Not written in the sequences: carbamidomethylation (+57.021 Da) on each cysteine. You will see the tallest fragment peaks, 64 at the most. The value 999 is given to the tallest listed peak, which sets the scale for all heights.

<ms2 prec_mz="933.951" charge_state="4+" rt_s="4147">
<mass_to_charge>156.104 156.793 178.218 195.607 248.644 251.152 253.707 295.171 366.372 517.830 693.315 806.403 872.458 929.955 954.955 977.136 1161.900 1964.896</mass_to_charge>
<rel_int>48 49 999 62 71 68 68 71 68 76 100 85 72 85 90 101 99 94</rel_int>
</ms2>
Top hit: LHTFESHK[+114.0429]DEIFQVHWSPHNETILASSGTDR 0.60
Precursor neutral mass: 3731.775 Da
Assignments:
693.32 → y7
806.40 → y8 +L
251.15 → b2 +LH

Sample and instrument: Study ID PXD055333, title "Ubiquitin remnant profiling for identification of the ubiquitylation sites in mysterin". Sample: Homo sapiens. The sample: strain: HEK293T; material: cells; genotype: mysterin RING finger and RZ finger mutant (H4014N/H4509A) overexpression; extract: K-ε-GG ubiquitin remnant peptide enrichment. Proteolysis was carried out with trypsin. Measured on Orbitrap Fusion Lumos (HCD).